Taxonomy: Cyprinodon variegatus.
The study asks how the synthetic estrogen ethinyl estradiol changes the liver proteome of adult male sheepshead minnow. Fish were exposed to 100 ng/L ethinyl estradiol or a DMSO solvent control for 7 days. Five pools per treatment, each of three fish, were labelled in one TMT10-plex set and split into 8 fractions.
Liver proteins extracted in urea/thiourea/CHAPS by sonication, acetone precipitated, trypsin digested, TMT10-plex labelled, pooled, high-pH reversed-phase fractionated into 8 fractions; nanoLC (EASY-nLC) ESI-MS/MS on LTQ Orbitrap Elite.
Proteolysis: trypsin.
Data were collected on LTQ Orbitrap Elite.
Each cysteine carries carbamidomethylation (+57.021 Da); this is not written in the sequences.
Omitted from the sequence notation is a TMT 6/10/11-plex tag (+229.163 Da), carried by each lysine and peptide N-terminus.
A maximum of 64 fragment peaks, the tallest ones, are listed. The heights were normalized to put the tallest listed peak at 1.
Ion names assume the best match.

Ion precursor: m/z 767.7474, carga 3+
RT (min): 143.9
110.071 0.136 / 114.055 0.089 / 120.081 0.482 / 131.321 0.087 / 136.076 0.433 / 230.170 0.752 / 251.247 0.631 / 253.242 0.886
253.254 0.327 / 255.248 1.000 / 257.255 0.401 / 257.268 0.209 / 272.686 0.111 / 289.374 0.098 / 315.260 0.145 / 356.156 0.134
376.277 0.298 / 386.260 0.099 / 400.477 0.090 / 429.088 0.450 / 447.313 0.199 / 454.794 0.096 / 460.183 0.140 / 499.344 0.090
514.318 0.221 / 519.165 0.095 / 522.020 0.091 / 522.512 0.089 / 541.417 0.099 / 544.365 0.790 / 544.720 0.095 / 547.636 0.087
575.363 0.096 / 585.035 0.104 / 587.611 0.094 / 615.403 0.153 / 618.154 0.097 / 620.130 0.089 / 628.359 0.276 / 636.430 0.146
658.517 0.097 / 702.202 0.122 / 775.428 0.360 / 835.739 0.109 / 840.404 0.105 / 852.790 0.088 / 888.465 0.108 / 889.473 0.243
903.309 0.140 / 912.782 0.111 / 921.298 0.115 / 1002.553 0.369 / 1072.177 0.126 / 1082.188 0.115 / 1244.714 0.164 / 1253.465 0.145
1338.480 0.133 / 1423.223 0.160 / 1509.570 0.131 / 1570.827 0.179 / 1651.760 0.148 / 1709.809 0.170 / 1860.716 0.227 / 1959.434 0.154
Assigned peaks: 376.28 is y1 +K, 447.31 is y2 +A, 544.37 is y3 +P, 272.69 is y3++, 615.40 is y4 +A, 386.26 is b2 +GV, 514.32 is b3 +Q, 628.36 is b4 +N, 775.43 is b5 +F, 889.47 is b6 +N, 1002.55 is b7 +L, 120.08 is immonium F, 136.08 is immonium Y, 230.17 is intact tag
Peptide matches:
1. GVQNFNLFSSEAYAPAK: very high
Molecular formula: C100[13C]8H163N23[15N]2O30
Monoisotopic mass: 2300.2207 Da
Error: -0.1 ppm
Intensity explained: 35%
Protein: Serotransferrin (A0A3Q2DRA0)
Precursor neutral mass: 2300.220 Da
Cleavage: one end was not made by the enzyme